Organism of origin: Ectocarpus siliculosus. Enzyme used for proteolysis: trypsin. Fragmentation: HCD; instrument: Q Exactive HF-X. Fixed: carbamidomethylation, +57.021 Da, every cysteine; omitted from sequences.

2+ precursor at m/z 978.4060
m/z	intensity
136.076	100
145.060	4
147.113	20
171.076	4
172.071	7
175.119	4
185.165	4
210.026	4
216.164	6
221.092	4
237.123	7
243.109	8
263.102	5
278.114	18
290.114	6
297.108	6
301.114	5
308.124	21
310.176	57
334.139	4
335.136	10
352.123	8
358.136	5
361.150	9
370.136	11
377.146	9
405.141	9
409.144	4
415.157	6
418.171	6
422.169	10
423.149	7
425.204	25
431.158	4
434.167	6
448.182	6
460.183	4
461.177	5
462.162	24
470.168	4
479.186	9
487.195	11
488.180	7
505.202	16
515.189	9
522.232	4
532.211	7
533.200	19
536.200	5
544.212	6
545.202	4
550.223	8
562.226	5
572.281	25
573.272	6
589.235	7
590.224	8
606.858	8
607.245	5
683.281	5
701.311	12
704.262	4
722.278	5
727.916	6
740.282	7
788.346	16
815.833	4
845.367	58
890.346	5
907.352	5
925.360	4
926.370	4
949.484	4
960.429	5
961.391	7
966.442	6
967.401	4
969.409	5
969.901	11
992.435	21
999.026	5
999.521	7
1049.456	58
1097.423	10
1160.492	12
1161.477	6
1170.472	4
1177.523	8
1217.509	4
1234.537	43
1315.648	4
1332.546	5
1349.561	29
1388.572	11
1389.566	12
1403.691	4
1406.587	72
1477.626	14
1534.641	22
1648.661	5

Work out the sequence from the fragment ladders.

The precursor m/z of 978.4060 at charge 2+ translates to a neutral mass of 1954.797 Da.

y ladder, read from the C-terminal end, beginning with water plus a proton (19.018):
y1 147.113: +128.095 = K
y2 310.176: +163.063 = Y
y3 425.204: +115.028 = D
y5 701.311: +276.107 = a mass that would fit E + F
y6 788.346: +87.035 = S
y7 845.367: +57.021 = G
y8 992.435: +147.068 = F
y9 1049.456: +57.021 = G
y10 1177.523: +128.067 = Q
y11 1234.537: +57.014 = G
y12 1349.561: +115.024 = D
y13 1406.587: +57.026 = G
y14 1477.626: +71.039 = A
y15 1534.641: +57.015 = G
The gap from the last y ion to the whole peptide (MH+) is 421.16, which corresponds to unidentified residues

Series: b; read from: N-terminus; start: a proton (1.007):
b2 145.060: +144.053 = a mass that would fit G + S
b3 308.124: +163.064 = Y
b4 422.169: +114.045 = N
b5 479.186: +57.017 = G
b6 550.223: +71.037 = A
b7 607.245: +57.022 = G
b8 722.278: +115.033 = D
b10 907.352: +185.074 = a mass that would fit A + N, or G + Q

These singly charged ions give only part of the sequence: <gap 144.053>YNGAGDGQGFGS<gap 276.107>DYK.

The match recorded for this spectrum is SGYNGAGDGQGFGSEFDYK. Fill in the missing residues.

SG accounts for the 144.053 gap (calc. 144.053).
EF accounts for the 276.107 gap (calc. 276.111).
Total: 1954.797 Da calculated, 1954.797 Da from the precursor.

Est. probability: 0.99
Annotated peaks: Y immonium 136.076, y13 1406.587, y9 1049.456, y7 845.367, y2 310.176, y11 1234.537, y12 1349.561, y3 425.204, b5-NH3 462.162, y15 1534.641, b3 308.124, y8 992.435, y1 147.113, b6-NH3 533.200, internal YN 278.114, y6 788.346, y14 1477.626, y5 701.311, y10-NH3 1160.492, y13-NH3 1389.566, y13-H2O 1388.572, prec-NH3++ 969.901, b4 422.169, internal GYN 335.136, b5 479.186, b4-NH3 405.141, b7-NH3 590.224, y10 1177.523, internal NGA 243.109, b6 550.223, b6-H2O 532.211, b7-H2O 589.235, internal NG 172.071, b3-H2O 290.114, y12-NH3 1332.546, b8 722.278, internal FD 263.102, b5-H2O 461.177, internal GDGQ 358.136, b10 907.352, internal DGQ 301.114, prec-H2O++ 969.409, b7 607.245, internal GY 221.092, y16-H2O++ 815.833, y18-NH3++ 926.370, b2 145.060, a6 522.232, y11-NH3 1217.509, b8-H2O 704.262